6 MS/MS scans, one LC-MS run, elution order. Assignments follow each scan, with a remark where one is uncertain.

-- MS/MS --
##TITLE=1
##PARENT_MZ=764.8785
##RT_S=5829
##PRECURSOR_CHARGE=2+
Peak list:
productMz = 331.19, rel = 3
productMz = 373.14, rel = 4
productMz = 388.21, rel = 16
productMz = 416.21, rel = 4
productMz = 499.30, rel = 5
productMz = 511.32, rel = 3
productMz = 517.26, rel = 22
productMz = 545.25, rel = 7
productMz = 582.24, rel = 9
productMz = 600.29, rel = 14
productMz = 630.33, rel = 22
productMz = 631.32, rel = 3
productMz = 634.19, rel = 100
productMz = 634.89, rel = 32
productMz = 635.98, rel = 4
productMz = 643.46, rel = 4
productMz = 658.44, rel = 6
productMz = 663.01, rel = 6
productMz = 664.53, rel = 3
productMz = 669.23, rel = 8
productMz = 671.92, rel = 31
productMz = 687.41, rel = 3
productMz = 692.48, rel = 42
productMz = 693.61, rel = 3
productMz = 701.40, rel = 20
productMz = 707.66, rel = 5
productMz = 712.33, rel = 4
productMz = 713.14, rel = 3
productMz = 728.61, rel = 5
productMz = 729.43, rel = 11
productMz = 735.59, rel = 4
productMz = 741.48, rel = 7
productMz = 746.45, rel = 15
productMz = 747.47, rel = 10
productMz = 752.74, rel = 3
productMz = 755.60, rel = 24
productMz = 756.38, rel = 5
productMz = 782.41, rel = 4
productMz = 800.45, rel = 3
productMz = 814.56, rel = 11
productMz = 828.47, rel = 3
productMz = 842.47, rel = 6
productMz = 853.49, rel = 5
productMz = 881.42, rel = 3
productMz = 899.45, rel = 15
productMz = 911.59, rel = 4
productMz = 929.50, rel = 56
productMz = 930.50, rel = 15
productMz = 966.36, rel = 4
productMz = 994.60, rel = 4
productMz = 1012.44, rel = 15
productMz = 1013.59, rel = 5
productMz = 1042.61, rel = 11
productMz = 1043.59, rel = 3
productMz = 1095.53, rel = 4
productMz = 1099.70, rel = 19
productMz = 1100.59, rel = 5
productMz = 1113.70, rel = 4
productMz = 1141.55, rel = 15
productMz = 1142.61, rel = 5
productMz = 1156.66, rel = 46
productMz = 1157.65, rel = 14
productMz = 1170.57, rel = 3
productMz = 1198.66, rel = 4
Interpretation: unidentified
Observed mass: 1527.742 Da

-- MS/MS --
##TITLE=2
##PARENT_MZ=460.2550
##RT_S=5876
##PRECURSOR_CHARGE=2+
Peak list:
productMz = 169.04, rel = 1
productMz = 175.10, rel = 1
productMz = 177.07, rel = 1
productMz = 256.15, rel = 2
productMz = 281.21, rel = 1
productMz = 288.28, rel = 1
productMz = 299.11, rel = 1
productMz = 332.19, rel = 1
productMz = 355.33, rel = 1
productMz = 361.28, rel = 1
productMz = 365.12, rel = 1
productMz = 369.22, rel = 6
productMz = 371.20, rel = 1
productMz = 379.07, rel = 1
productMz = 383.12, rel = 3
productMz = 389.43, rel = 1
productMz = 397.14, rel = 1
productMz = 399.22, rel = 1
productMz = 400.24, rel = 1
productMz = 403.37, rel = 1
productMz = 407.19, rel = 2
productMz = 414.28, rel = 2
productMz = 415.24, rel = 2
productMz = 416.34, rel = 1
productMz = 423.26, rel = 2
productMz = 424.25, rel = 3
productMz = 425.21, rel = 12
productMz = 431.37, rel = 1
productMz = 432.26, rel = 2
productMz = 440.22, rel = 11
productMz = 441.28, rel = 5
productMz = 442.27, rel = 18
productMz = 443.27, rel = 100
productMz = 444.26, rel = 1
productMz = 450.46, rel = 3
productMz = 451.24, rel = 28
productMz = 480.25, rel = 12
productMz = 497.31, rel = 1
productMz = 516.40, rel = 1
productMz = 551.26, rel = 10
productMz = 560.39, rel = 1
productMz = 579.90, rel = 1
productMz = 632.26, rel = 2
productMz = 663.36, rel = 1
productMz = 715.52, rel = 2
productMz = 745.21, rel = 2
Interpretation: [Formyl]-AVGLAGTFR
Estimated probability: 90%
Competing matches: n/a
PTMs: formylation on the N-terminus; Observed mass: 918.495 Da
Explained peaks: 423.26 (y3 +TFR), 480.25 (y4 +G), 551.26 (y5 +A), 256.15 (b3 +[Formyl]-AVG), 369.22 (b4 +L), 440.22 (b5 +A), 451.24 (precursor-H2O^2+)

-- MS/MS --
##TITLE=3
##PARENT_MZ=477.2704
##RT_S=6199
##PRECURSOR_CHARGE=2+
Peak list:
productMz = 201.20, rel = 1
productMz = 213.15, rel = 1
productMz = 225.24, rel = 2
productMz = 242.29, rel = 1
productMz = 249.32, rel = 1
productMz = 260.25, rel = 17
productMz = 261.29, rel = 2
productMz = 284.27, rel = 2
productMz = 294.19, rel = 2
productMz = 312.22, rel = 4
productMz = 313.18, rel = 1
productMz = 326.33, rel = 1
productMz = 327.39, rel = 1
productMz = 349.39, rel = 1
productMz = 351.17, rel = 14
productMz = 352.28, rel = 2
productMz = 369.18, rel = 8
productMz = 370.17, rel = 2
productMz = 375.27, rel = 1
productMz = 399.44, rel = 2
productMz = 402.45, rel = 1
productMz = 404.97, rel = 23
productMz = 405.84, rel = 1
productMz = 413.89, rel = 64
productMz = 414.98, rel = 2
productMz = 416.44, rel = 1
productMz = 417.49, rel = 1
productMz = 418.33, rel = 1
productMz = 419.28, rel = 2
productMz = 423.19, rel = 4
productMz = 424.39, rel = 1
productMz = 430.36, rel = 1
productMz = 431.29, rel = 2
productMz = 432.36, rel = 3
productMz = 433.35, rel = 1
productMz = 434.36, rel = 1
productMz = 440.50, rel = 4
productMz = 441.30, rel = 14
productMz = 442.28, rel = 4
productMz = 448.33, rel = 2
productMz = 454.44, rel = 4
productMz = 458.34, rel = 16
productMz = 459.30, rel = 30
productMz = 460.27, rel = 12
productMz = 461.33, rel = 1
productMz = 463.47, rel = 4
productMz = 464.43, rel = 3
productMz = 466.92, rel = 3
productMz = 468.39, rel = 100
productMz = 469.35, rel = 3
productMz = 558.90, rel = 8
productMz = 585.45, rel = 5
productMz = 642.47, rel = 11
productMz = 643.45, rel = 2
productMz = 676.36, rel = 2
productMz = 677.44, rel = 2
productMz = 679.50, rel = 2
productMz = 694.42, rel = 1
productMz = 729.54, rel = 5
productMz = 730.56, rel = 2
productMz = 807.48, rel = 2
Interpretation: [Formyl]-VPSGLPDLK
Estimated probability: 90%
Competing matches: n/a
PTMs: formylation on the N-terminus; Observed mass: 952.526 Da
Explained peaks: 260.25 (y2 +LK), 585.45 (y5 +LPD), 642.47 (y6 +G), 729.54 (y7 +S), 413.89 (y8^2+ +P), 225.24 (b2 +[Formyl]-VP), 312.22 (b3 +S), 369.18 (b4 +G), 404.97 (y8-H2O^2+), 351.17 (b4-H2O), 676.36 (b7-H2O), 284.27 (a3), 468.39 (precursor-H2O^2+), 352.28 (b4-H2O 13C), 370.17 (b4 13C), 643.45 (y6 13C), 730.56 (y7 13C)

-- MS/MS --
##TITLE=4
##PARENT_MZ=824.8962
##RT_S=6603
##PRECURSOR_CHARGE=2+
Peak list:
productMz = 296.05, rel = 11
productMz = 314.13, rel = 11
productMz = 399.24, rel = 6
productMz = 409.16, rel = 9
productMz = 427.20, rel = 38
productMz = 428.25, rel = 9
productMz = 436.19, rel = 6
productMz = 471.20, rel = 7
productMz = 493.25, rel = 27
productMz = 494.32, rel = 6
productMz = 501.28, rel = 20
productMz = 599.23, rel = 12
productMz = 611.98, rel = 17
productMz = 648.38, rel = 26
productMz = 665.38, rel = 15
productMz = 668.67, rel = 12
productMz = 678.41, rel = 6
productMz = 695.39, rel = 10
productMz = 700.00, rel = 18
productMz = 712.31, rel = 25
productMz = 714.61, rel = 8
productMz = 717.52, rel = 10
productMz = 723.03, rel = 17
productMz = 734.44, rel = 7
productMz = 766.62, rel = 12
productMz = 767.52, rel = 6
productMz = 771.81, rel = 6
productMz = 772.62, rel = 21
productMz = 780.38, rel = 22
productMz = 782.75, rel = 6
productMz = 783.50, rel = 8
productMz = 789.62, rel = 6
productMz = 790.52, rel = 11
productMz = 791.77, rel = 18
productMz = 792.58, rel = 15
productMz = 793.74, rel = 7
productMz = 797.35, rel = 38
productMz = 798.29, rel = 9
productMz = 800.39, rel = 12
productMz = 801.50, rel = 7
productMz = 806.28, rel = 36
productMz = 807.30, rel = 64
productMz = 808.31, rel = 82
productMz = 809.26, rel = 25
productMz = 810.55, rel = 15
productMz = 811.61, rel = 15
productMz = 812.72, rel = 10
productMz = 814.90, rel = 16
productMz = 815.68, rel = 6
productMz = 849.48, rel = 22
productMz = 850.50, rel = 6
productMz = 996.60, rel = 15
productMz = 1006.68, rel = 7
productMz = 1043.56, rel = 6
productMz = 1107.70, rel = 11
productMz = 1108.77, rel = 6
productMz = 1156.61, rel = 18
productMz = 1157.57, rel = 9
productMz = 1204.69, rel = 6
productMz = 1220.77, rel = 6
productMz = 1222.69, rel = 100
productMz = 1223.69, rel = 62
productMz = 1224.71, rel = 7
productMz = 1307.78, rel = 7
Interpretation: [Formyl]-NGNLPEFGDAISTASK
Estimated probability: 35%
Competing matches: n/a
Observed mass: 1647.778 Da
Explained peaks: 493.25 (y5), 849.48 (y9), 996.60 (y10 +F), 1222.69 (y12 +PE), 611.98 (y12^2+), 668.67 (y13^2+ +L), 314.13 (b3 +[Formyl]-NGN), 427.20 (b4 +L), 800.39 (b7 +PEF), 1043.56 (b10 +GDA), 1156.61 (b11 +I), 1204.69 (y12-H2O), 296.05 (b3-H2O), 409.16 (b4-H2O), 783.50 (b7-NH3), 399.24 (a4), 428.25 (b4 13C), 494.32 (y5 13C), 801.50 (b7 13C), 850.50 (y9 13C), 1157.57 (b11 13C), 1223.69 (y12 13C)

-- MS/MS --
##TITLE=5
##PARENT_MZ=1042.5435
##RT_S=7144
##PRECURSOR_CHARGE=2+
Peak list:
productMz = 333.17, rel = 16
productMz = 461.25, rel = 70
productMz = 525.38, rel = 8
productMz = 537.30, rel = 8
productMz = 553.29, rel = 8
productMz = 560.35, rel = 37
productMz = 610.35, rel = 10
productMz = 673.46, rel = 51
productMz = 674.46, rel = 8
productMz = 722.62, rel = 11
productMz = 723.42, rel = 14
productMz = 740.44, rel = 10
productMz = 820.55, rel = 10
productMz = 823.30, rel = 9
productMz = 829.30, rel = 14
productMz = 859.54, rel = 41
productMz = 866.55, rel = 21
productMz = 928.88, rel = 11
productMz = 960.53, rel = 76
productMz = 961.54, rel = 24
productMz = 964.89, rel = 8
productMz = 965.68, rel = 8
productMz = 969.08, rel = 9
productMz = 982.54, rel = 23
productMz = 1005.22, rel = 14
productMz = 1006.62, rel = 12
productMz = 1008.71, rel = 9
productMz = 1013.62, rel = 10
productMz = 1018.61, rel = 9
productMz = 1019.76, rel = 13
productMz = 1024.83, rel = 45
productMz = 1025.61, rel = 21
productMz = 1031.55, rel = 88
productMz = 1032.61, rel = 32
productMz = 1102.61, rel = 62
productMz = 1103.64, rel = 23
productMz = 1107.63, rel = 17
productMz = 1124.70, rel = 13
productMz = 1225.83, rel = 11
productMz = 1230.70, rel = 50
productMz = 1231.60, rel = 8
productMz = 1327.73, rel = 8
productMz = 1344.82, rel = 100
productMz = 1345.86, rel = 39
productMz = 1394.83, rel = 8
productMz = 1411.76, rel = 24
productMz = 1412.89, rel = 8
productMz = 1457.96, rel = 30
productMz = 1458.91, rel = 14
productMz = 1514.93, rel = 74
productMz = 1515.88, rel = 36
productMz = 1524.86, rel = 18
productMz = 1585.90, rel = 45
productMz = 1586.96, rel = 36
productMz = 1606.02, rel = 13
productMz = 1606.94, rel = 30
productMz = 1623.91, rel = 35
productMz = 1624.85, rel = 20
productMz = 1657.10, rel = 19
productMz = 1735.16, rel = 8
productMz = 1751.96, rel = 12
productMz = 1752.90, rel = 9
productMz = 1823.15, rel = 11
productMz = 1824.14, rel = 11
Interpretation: LNEAAAGLNQAATE[Carbamidomethyl]LVQASR
Estimated probability: 90%
Competing matches: n/a
PTMs: carbamidomethylation on E14; Observed mass: 2083.072 Da
Explained peaks: 333.17 (y3 +ASR), 461.25 (y4 +Q), 560.35 (y5 +V), 673.46 (y6 +L), 859.54 (y7 +E[Carbamidomethyl]), 960.53 (y8 +T), 1031.55 (y9 +A), 1102.61 (y10 +A), 1230.70 (y11 +Q), 1344.82 (y12 +N), 1457.96 (y13 +L), 1514.93 (y14 +G), 1585.90 (y15 +A), 829.30 (y16^2+ +A), 740.44 (b8), 982.54 (b10 +NQ), 1124.70 (b12 +AA), 1411.76 (b14 +TE[Carbamidomethyl]), 1524.86 (b15 +L), 1623.91 (b16 +V), 1751.96 (b17 +Q), 1013.62 (y9-H2O), 1327.73 (y12-NH3), 553.29 (b6-NH3), 610.35 (b7-NH3), 723.42 (b8-NH3), 1107.63 (b12-NH3), 1394.83 (b14-NH3), 1606.94 (b16-NH3), 674.46 (y6 13C), 961.54 (y8 13C), 1032.61 (y9 13C), 1103.64 (y10 13C), 1231.60 (y11 13C), 1345.86 (y12 13C), 1412.89 (b14 13C), 1458.91 (y13 13C), 1515.88 (y14 13C), 1586.96 (y15 13C), 1624.85 (b16 13C), 1752.90 (b17 13C)

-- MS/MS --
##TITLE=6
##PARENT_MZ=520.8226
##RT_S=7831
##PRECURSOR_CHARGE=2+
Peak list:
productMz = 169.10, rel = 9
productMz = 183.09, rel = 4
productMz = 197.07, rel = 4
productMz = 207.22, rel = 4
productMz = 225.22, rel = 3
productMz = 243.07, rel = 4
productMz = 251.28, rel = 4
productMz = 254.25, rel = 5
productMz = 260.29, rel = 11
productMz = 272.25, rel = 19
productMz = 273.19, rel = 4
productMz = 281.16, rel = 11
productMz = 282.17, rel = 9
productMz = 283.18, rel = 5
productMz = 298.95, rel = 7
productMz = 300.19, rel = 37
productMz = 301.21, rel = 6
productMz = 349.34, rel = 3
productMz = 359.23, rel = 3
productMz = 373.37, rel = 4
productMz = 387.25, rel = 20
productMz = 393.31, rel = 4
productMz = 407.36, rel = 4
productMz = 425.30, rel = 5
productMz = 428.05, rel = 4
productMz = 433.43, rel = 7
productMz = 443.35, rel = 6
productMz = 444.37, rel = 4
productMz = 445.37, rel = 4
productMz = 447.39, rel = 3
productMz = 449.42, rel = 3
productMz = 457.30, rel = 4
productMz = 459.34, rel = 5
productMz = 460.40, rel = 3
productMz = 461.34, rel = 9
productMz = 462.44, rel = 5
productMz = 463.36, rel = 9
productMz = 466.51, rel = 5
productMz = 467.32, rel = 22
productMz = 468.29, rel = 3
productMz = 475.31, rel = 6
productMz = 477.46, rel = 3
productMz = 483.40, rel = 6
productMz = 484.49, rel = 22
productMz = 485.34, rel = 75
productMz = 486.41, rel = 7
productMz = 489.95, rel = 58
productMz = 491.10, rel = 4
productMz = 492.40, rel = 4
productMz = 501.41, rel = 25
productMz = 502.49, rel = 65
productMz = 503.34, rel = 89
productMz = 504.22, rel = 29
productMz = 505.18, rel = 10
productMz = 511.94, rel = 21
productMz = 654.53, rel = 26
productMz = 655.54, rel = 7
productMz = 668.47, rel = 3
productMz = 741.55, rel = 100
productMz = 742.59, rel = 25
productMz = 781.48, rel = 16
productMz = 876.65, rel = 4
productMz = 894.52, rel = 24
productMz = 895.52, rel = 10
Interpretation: [Formyl]-TGISPLALIK
Estimated probability: 85%
Competing matches: n/a
PTMs: formylation on the N-terminus; Observed mass: 1039.631 Da
Explained peaks: 260.29 (y2 +IK), 373.37 (y3 +L), 444.37 (y4 +A), 654.53 (y6 +PL), 741.55 (y7 +S), 300.19 (b3 +[Formyl]-TGI), 387.25 (b4 +S), 668.47 (b7 +PLA), 781.48 (b8 +L), 894.52 (b9 +I), 169.10 (b2-H2O), 876.65 (b9-H2O), 272.25 (a3), 359.23 (a4), 511.94 (precursor-H2O^2+), 655.54 (y6 13C), 742.59 (y7 13C), 895.52 (b9 13C)

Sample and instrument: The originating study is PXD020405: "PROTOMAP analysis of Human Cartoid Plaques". Derived from Homo sapiens. Sample details: material: carotid atherosclerotic plaque tissue; clinical group: carotid atherosclerosis; method: SDS-PAGE in-gel tryptic digest, label-free LC-MS/MS; fraction: gel band 1. The enzyme used for digestion was trypsin. Fragmentation used: CID. Low-resolution MS/MS; allow 0.5 m/z on fragment masses.